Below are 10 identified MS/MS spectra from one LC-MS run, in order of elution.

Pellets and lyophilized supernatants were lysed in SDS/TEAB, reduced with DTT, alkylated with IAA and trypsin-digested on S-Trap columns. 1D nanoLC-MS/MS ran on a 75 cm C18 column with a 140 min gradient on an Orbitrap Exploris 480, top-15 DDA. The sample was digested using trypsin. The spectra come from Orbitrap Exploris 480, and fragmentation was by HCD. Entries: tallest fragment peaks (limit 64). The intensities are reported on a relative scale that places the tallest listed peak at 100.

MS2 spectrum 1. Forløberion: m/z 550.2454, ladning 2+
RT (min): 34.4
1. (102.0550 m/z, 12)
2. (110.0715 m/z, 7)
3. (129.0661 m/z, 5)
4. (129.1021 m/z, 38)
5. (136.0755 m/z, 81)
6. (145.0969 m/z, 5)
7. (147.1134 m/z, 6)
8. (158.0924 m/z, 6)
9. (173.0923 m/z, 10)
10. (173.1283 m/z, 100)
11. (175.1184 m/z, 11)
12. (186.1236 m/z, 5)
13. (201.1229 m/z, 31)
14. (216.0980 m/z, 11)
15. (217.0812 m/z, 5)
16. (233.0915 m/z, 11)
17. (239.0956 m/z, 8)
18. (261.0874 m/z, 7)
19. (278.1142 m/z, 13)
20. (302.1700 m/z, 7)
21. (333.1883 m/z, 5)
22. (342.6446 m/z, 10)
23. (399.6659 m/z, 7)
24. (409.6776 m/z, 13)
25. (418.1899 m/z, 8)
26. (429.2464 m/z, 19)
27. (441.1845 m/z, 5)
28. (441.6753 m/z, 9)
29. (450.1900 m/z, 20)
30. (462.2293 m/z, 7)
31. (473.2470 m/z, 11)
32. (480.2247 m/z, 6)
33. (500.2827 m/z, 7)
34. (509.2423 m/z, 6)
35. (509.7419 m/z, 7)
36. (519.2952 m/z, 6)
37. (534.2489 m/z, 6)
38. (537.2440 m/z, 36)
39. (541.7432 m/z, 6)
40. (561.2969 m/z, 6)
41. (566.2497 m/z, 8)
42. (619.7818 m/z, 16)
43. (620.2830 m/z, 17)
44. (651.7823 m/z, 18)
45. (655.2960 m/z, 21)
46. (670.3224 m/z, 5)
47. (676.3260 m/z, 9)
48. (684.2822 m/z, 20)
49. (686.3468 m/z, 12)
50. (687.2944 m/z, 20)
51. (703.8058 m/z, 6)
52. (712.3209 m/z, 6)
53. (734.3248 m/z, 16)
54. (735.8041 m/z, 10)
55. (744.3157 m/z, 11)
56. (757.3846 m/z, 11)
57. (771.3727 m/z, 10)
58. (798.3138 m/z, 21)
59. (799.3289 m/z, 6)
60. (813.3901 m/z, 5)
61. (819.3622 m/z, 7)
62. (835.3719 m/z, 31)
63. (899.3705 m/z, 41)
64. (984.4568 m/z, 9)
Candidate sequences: {"SITNM[+15.9949]GGTM[+15.9949]R": 0.99}
From protein: CTP synthase (pyrG, A0A6N2SFB1)
Location: 426-435
Species: Bacteroides intestinalis
Labelled peaks: 158.0924 = y(1)-NH3, 173.1283 = a(2), 175.1184 = y(1), 201.1229 = b(2), 216.0980 = int(GGT), 302.1700 = b(3), 342.6446 = y(6)²⁺, 399.6659 = y(7)²⁺, 418.1899 = y(8)-CH4SO²⁺, 441.1845 = y(8)-H2O²⁺, 441.6753 = y(8)-NH3²⁺, 450.1900 = y(8)²⁺, 473.2470 = y(5)-CH4SO, 480.2247 = y(4), 537.2440 = y(5), 620.2830 = y(6)-CH4SO, 684.2822 = y(6), 734.3248 = y(7)-CH4SO, 798.3138 = y(7), 835.3719 = y(8)-CH4SO, 899.3705 = y(8)
Likely co-fragmented peptide: YNAGNM[+15.9949]GNHDVETGR (3+), giving 278.1142 = b(2), 333.1883 = y(3), 462.2293 = y(4), 561.2969 = y(5), 676.3260 = y(6), 813.3901 = y(7), 984.4568 = y(9)

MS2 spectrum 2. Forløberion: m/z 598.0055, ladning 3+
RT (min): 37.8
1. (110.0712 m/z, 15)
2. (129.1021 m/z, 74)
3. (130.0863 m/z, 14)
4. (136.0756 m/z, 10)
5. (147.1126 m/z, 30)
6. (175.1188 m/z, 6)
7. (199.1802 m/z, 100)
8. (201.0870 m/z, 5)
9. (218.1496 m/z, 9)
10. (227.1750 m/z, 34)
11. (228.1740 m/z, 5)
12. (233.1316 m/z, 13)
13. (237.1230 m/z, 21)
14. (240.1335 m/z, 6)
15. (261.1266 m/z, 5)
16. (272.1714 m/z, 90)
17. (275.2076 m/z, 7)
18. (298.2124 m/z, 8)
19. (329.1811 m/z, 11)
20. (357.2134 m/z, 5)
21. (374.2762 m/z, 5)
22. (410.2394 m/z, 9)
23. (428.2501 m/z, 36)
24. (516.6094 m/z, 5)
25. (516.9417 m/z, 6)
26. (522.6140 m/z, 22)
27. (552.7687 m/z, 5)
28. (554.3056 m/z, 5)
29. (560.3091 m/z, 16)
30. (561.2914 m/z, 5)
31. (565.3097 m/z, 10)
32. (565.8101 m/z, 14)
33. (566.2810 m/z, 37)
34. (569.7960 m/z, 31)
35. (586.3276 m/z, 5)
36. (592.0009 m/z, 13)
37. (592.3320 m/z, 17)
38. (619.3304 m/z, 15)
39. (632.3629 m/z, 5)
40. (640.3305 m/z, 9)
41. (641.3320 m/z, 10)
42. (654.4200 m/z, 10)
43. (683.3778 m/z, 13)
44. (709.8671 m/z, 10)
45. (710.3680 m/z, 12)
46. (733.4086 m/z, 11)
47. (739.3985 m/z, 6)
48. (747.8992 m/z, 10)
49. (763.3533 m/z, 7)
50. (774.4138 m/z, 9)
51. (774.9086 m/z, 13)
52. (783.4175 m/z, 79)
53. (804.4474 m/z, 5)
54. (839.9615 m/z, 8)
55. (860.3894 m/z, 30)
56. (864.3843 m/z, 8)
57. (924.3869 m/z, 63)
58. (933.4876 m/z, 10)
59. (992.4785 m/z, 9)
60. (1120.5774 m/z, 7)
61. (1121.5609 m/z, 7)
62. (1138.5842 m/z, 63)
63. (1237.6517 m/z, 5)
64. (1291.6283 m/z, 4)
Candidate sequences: {"LIAEKVPGNHTEEVKK": 0.90, "IIAEKVPGNHTEEVKK": 0.10}
Labelled peaks, taking the likeliest candidate: 110.0712 = imm(H), 129.1021 = y(1)-H2O, 130.0863 = y(1)-NH3, 147.1126 = y(1), 199.1802 = a(2), 201.0870 = int(AE), 227.1750 = b(2), 275.2076 = y(2), 298.2124 = b(3), 329.1811 = int(AEK), 357.2134 = int(EKV), 374.2762 = y(3), 428.2501 = int(AEKV), 522.6140 = y(14)³⁺, 560.3091 = y(15)³⁺, 569.7960 = y(10)²⁺, 592.0009 = parent-H2O³⁺, 592.3320 = parent-NH3³⁺, 619.3304 = y(11)²⁺, 632.3629 = y(5), 654.4200 = b(6), 683.3778 = y(12)²⁺, 709.8671 = b(13)²⁺, 710.3680 = b(13)²⁺ iso1, 733.4086 = y(6), 747.8992 = y(13)²⁺, 774.4138 = y(14)-H2O²⁺, 774.9086 = y(14)-NH3²⁺, 783.4175 = y(14)²⁺, 839.9615 = y(15)²⁺, 1120.5774 = y(10)-H2O, 1121.5609 = y(10)-NH3, 1138.5842 = y(10), 1237.6517 = y(11)

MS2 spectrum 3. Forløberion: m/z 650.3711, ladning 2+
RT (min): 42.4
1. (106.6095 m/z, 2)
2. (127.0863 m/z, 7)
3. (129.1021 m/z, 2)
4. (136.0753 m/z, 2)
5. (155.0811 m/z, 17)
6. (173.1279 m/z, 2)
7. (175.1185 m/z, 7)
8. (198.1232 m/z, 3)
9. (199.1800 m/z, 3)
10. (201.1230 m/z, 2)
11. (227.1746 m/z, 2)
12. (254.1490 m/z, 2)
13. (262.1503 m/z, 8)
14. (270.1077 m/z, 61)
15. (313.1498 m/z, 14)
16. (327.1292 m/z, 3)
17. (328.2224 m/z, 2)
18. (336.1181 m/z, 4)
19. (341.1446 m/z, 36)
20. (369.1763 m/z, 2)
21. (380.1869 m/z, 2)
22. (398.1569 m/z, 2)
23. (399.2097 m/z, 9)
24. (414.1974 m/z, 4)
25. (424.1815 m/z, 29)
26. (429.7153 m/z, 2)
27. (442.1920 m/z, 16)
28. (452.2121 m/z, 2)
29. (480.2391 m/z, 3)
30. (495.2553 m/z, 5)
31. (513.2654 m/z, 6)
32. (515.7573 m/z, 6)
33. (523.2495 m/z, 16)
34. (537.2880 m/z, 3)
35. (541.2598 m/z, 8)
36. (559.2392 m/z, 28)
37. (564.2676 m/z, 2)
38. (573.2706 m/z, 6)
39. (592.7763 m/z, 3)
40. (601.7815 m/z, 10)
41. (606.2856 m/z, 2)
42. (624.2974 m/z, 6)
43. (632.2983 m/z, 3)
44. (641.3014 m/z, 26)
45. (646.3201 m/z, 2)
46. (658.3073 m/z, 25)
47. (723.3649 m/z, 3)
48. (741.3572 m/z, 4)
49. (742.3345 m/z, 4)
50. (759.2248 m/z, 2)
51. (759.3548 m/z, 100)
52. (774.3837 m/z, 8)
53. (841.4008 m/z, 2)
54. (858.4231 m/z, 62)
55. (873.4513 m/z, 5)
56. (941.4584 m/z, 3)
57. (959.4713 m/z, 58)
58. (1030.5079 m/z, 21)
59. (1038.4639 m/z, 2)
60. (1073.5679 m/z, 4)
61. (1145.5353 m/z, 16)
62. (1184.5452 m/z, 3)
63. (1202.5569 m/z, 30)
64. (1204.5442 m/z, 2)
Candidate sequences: {"IITVVGAGGNRDK": 0.90}
Labelled peaks: 129.1021 = y(1)-H2O, 199.1800 = a(2), 227.1746 = b(2), 328.2224 = b(3), 537.2880 = y(11)²⁺, 646.3201 = y(6), 774.3837 = y(8), 873.4513 = y(9), 1073.5679 = y(11)

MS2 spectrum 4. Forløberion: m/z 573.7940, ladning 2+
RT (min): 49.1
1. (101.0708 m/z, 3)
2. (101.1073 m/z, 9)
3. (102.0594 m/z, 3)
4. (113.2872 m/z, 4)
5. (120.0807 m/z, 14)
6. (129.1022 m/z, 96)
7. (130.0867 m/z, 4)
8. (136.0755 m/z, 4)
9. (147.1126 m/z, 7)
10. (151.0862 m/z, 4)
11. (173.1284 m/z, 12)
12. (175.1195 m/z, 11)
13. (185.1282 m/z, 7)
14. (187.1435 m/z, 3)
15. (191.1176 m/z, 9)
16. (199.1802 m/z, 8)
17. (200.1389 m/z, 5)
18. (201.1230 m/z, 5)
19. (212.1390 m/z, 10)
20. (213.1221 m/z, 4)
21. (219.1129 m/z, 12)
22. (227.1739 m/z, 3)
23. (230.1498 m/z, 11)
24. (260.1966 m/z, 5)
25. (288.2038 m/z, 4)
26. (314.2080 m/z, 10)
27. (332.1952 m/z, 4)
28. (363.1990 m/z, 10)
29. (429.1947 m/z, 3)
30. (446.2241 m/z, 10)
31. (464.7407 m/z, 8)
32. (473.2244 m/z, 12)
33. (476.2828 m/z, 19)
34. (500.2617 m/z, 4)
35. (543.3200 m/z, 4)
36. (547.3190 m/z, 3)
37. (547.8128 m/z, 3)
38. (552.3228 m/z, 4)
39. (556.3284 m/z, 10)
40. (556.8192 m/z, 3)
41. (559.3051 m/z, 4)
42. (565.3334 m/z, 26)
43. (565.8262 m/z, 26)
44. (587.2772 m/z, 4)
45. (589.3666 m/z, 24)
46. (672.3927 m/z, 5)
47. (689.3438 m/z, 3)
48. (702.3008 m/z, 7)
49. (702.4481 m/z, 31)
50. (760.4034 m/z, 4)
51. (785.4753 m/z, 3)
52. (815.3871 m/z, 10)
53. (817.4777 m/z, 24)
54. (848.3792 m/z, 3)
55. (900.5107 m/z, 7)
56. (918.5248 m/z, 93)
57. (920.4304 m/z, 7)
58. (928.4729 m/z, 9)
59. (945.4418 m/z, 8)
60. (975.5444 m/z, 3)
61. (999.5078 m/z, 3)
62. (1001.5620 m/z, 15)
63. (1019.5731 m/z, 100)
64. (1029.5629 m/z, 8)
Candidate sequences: {"FALLDHESSK": 0.90}
Labelled peaks: 101.1073 = imm(K), 120.0807 = imm(F), 129.1022 = y(1)-H2O, 130.0867 = y(1)-NH3, 147.1126 = y(1), 191.1176 = a(2), 219.1129 = b(2), 332.1952 = b(3), 464.7407 = y(8)²⁺, 500.2617 = y(9)²⁺, 587.2772 = y(5), 702.3008 = y(6), 815.3871 = y(7), 928.4729 = y(8), 999.5078 = y(9)
Likely co-fragmented peptide: KTTDLLLSTR (2+), giving 175.1195 = y(1), 230.1498 = b(2), 363.1990 = y(3), 446.2241 = b(4), 476.2828 = y(4), 559.3051 = b(5), 589.3666 = y(5), 672.3927 = b(6), 702.4481 = y(6), 785.4753 = b(7), 817.4777 = y(7), 918.5248 = y(8), 1019.5731 = y(9)

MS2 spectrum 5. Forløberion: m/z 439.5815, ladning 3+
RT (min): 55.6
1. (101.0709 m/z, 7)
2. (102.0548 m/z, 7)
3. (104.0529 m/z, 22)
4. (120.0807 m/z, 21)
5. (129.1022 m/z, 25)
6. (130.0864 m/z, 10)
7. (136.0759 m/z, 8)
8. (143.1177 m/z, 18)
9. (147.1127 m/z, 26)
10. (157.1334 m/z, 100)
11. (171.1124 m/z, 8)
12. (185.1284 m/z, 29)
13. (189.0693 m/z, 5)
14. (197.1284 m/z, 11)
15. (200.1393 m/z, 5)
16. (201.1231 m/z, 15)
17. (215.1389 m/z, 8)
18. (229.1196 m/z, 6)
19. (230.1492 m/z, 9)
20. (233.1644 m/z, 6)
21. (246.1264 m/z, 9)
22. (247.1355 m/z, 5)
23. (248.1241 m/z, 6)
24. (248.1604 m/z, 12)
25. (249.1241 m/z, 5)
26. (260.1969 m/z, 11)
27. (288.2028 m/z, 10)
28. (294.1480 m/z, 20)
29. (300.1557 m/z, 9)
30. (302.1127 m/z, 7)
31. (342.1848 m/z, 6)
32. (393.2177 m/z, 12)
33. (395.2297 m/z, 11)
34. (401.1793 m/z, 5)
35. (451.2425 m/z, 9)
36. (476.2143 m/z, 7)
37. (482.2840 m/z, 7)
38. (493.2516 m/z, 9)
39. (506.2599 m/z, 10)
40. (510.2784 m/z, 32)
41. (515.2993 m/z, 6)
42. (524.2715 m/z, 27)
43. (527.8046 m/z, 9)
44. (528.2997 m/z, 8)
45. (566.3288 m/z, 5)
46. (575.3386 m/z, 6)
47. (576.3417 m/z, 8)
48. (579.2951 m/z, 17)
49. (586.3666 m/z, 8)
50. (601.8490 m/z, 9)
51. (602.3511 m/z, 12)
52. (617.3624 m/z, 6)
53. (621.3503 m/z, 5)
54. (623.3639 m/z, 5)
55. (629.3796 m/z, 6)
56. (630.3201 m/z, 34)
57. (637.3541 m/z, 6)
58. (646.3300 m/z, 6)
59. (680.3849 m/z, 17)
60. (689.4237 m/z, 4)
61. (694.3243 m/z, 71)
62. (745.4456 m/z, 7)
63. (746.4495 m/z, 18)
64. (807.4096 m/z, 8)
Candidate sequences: {"NARPALGIEFTK": 0.99}
Labelled peaks: 102.0548 = imm(E), 120.0807 = imm(F), 129.1022 = y(1)-H2O, 130.0864 = y(1)-NH3, 147.1127 = y(1), 230.1492 = y(2)-H2O, 248.1604 = y(2), 342.1848 = b(3), 395.2297 = y(3), 482.2840 = a(5), 493.2516 = b(5)-NH3, 506.2599 = y(4)-H2O, 510.2784 = b(5), 524.2715 = y(4), 566.3288 = y(10)²⁺, 601.8490 = y(11)²⁺, 602.3511 = y(11)²⁺ iso1, 623.3639 = b(6), 637.3541 = y(5), 680.3849 = b(7)
Likely co-fragmented peptide: ALDWVM[+15.9949]K (2+), giving 185.1284 = b(2), 294.1480 = y(2), 300.1557 = b(3), 393.2177 = y(3), 579.2951 = y(4), 694.3243 = y(5), 807.4096 = y(6)

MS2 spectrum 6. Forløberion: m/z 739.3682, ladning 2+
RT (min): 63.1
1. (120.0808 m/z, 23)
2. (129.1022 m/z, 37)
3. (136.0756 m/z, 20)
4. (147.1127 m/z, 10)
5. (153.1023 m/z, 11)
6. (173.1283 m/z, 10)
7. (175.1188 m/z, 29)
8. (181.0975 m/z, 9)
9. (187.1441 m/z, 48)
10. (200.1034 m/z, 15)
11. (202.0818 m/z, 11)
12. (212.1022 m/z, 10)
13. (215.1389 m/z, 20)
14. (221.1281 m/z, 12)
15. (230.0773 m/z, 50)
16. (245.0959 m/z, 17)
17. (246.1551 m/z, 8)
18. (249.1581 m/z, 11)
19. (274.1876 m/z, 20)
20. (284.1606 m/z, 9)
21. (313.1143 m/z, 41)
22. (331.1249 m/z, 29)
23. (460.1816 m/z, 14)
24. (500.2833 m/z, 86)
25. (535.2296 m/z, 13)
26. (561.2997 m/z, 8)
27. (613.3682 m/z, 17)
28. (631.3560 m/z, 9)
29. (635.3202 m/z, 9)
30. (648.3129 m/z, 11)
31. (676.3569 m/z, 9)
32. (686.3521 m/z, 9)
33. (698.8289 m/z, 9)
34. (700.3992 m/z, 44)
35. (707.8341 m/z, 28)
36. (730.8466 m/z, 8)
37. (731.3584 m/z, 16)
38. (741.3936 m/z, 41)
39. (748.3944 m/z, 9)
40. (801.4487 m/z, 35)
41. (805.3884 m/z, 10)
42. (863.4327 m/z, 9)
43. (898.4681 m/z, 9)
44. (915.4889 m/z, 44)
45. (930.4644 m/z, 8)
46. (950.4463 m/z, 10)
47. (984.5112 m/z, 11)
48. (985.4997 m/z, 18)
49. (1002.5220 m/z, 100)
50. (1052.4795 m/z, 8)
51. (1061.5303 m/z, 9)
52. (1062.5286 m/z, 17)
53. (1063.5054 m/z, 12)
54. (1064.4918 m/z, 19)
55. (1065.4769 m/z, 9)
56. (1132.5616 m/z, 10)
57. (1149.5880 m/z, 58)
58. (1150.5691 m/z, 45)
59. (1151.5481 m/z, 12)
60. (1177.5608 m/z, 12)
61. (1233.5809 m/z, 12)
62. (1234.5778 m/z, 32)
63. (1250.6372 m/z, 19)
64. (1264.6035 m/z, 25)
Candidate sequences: {"TISLNSDVIGC[+57.0215]GGGK": 0.90}
Labelled peaks: 129.1022 = y(1)-H2O, 147.1127 = y(1), 187.1441 = a(2), 215.1389 = b(2), 284.1606 = b(3)-H2O, 535.2296 = y(6), 648.3129 = y(7), 731.3584 = b(7)

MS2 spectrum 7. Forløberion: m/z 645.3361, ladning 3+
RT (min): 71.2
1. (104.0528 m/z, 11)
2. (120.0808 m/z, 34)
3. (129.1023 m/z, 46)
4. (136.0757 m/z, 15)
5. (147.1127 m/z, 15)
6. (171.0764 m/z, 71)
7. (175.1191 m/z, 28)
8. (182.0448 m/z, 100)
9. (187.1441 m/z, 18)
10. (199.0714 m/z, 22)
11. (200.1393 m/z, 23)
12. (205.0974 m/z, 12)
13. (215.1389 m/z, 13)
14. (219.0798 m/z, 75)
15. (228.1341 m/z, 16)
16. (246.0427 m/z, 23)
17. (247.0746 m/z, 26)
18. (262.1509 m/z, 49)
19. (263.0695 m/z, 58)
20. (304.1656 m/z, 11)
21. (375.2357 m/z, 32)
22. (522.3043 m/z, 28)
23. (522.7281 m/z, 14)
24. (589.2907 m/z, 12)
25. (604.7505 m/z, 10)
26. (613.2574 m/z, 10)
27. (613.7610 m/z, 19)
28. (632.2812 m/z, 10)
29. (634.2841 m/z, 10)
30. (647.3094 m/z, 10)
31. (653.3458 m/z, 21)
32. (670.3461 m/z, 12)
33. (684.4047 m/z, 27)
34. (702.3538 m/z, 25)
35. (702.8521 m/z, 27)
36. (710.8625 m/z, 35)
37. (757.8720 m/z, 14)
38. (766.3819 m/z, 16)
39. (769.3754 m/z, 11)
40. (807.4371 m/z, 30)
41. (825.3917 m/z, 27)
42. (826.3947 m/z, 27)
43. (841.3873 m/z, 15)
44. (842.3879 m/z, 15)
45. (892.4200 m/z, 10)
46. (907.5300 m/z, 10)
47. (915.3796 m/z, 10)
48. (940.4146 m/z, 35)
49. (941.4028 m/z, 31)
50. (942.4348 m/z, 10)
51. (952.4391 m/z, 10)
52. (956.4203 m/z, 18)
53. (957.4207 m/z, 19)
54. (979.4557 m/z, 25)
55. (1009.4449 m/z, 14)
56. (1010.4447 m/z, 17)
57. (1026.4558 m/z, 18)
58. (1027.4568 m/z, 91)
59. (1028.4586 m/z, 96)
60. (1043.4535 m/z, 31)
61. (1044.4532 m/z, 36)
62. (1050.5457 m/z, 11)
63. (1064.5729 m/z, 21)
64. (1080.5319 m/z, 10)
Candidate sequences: {"FGVVQPNIQSLEDKM[+15.9949]GR": 0.90}
Labelled peaks: 104.0528 = imm(M), 120.0808 = imm(F), 175.1191 = y(1), 205.0974 = b(2), 304.1656 = b(3), 702.3538 = y(12)²⁺, 702.8521 = y(12)²⁺ iso1, 757.8720 = y(13)-NH3²⁺, 766.3819 = y(13)²⁺
Likely co-fragmented peptide: DM[+15.9949]SNGDMFLSR (2+), giving 262.1509 = y(2), 263.0695 = b(2), 375.2357 = y(3), 522.3043 = y(4), 653.3458 = y(5), 825.3917 = y(7)

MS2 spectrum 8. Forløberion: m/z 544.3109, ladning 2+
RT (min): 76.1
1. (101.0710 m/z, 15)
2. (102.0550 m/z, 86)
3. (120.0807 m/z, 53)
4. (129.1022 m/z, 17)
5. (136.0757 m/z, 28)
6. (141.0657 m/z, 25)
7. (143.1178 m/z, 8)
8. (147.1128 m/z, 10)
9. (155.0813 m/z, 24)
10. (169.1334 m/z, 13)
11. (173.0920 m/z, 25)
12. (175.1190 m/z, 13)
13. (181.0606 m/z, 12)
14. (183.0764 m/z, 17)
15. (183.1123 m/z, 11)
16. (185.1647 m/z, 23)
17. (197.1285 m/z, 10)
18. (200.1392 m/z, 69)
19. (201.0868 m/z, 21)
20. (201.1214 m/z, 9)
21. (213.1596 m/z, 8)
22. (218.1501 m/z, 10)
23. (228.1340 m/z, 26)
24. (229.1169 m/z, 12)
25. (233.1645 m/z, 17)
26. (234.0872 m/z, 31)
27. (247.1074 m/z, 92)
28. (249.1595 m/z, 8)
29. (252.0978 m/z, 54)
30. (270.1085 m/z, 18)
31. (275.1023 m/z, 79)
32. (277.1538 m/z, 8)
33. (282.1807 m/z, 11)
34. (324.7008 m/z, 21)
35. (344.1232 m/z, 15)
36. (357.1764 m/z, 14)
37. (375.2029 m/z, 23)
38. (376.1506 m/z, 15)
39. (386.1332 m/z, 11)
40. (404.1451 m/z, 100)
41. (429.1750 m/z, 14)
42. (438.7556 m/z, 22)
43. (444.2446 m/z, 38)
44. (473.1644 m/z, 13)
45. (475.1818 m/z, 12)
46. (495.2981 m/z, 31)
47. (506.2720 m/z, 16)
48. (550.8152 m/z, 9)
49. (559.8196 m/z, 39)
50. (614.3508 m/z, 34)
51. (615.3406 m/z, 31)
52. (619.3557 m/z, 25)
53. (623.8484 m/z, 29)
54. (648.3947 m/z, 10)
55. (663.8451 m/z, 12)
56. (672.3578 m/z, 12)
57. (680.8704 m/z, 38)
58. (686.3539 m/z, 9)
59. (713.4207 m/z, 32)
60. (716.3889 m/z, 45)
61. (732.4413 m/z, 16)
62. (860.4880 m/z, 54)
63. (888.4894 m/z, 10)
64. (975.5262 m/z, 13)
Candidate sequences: {"NLFVGLPEAK": 0.99}
Labelled peaks: 102.0550 = imm(E), 120.0807 = imm(F), 129.1022 = y(1)-H2O, 147.1128 = y(1), 200.1392 = a(2), 201.1214 = y(2)-NH3, 218.1501 = y(2), 228.1340 = b(2), 375.2029 = b(3), 444.2446 = y(4), 614.3508 = y(6), 713.4207 = y(7), 860.4880 = y(8)
Likely co-fragmented peptide: IDQIISPFR (2+), giving 175.1190 = y(1), 229.1169 = b(2), 357.1764 = b(3), 506.2720 = y(4), 619.3557 = y(5), 732.4413 = y(6), 975.5262 = y(8)

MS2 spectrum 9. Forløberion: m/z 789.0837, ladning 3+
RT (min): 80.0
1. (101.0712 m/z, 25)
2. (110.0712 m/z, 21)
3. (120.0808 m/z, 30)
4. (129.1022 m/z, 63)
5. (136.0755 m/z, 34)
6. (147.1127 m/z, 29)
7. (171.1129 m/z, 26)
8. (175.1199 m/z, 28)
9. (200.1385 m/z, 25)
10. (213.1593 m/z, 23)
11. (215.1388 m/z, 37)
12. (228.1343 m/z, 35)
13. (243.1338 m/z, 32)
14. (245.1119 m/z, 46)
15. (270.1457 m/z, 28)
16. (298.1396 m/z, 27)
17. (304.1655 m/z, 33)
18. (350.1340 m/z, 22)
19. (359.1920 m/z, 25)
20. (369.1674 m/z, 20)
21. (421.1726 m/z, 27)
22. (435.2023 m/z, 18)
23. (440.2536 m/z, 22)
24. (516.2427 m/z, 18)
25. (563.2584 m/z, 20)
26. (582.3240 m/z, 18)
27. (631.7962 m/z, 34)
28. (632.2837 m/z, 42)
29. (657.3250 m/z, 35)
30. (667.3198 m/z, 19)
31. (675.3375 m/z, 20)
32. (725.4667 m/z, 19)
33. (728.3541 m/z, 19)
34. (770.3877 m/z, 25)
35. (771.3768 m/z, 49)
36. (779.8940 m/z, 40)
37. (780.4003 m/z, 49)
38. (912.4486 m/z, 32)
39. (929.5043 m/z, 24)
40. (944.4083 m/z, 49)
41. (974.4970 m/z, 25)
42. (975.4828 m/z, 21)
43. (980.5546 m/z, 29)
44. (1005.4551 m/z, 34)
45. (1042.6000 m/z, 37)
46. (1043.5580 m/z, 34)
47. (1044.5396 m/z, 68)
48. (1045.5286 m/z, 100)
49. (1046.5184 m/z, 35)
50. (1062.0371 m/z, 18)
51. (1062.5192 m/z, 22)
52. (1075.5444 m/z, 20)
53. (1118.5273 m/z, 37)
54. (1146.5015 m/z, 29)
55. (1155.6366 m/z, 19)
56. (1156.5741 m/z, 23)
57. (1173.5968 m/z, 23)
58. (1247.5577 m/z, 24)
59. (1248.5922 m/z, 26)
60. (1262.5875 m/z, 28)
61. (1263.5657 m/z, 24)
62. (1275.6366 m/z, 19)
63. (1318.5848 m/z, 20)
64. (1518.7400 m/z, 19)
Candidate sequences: {"TPAVAGKPLLVATTTGSEFDAYR": 0.90}
Labelled peaks: 120.0808 = imm(F), 136.0755 = imm(Y), 171.1129 = a(2), 175.1199 = y(1), 270.1457 = b(3), 440.2536 = b(5), 944.4083 = y(8), 1075.5444 = y(21)-NH3²⁺, 1146.5015 = y(10), 1247.5577 = y(11), 1318.5848 = y(12)

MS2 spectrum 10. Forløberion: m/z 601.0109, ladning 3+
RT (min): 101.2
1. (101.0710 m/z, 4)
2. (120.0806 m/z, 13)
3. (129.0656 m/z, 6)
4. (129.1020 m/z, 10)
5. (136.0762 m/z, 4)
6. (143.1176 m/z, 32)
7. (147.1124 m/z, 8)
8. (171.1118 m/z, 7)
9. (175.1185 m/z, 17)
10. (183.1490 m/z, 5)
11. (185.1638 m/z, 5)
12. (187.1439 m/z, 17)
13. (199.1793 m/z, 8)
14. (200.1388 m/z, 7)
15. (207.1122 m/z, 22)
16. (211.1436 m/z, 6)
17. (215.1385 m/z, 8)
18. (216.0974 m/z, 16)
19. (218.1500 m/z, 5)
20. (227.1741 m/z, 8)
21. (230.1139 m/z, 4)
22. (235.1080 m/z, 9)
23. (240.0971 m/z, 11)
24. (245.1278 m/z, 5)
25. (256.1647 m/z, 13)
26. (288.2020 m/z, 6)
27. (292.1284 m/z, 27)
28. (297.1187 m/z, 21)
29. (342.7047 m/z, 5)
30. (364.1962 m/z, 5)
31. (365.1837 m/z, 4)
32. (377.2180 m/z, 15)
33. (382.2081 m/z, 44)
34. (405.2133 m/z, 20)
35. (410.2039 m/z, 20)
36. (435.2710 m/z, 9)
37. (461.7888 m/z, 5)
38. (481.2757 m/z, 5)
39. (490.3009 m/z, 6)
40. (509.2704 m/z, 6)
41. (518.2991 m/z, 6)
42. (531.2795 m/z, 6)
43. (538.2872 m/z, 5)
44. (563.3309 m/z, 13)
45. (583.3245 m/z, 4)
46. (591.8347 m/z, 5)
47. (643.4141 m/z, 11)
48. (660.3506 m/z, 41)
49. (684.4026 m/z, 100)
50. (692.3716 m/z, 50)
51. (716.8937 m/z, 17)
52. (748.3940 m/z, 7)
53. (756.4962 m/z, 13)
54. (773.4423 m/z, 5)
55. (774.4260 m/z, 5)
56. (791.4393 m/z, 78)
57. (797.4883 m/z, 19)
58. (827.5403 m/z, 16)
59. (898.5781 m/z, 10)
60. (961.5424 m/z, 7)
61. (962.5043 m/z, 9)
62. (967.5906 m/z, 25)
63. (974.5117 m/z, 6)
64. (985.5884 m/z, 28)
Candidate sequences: {"AALILPFLDVSKSEAAR": 0.90}
Labelled peaks: 120.0806 = imm(F), 175.1185 = y(1), 256.1647 = b(3), 538.2872 = y(10)²⁺, 660.3506 = y(12)²⁺, 716.8937 = y(13)²⁺, 748.3940 = y(7), 773.4423 = y(14)²⁺
Likely co-fragmented peptide: SFGLIPEIIGR (2+), giving 235.1080 = b(2), 292.1284 = b(3), 405.2133 = b(4), 518.2991 = b(5), 684.4026 = y(6), 797.4883 = y(7), 967.5906 = y(9)